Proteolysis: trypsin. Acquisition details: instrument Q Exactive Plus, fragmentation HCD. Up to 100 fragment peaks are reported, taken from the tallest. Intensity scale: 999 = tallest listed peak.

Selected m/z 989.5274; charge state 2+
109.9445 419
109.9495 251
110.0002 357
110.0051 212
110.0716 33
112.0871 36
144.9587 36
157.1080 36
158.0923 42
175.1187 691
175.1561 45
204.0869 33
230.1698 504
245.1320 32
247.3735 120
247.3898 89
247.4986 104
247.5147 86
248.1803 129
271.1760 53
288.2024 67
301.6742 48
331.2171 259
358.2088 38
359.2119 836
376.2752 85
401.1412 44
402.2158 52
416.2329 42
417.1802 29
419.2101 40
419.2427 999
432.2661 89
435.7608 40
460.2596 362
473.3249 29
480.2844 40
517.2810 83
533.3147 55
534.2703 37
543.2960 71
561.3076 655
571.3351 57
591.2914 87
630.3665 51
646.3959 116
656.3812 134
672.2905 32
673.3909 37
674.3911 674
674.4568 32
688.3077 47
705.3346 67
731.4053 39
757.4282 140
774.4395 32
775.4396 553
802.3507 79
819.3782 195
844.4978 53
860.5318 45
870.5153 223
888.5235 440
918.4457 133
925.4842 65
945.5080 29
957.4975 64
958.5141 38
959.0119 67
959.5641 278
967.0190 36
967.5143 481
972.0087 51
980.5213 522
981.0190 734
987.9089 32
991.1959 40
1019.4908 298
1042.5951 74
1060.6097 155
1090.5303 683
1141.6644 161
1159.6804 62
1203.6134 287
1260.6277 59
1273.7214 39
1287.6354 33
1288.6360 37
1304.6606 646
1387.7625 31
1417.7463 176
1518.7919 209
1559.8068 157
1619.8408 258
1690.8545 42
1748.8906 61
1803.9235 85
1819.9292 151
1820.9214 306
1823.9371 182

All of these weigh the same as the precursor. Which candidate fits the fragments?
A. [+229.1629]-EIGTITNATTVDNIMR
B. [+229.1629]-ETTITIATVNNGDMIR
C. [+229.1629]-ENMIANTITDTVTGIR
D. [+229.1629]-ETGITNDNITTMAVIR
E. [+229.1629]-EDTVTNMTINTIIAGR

Best fit: B

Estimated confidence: 99%
Interpreted peaks: 112.0871 -> R-NH3 immonium | 157.1080 -> y1-H2O | 158.0923 -> y1-NH3 | 175.1187 -> y1 | 230.1698 -> cleaved tag | 245.1320 -> internal MI | 271.1760 -> y2-NH3 | 288.2024 -> y2 | 331.2171 -> a1 | 359.2119 -> b1 | 401.1412 -> internal NNGD | 402.2158 -> y3-NH3 | 417.1802 -> internal GDMI | 419.2427 -> y3 | 432.2661 -> a2 | 460.2596 -> b2 | 533.3147 -> a3 | 534.2703 -> y4 | 543.2960 -> b3-H2O | 561.3076 -> b3 | 591.2914 -> y5 | 646.3959 -> a4 | 656.3812 -> b4-H2O | 674.3911 -> b4 | 688.3077 -> y6-NH3 | 705.3346 -> y6 | 757.4282 -> b5-H2O | 775.4396 -> b5 | 802.3507 -> y7-NH3 | 819.3782 -> y7 | 860.5318 -> a6 | 870.5153 -> b6-H2O | 888.5235 -> b6 | 918.4457 -> y8 | 959.5641 -> b7 | 980.5213 -> p-H2O²⁺ | 981.0190 -> p-NH3²⁺ | 1019.4908 -> y9 | 1042.5951 -> b8-H2O | 1060.6097 -> b8 | 1090.5303 -> y10 | 1141.6644 -> b9-H2O | 1159.6804 -> b9 | 1203.6134 -> y11 | 1273.7214 -> b10 | 1287.6354 -> y12-NH3 | 1288.6360 -> y12-NH3 iso1 | 1304.6606 -> y12 | 1387.7625 -> b11 | 1417.7463 -> y13 | 1518.7919 -> y14 | 1559.8068 -> b13 | 1619.8408 -> y15 | 1690.8545 -> b14 | 1803.9235 -> b15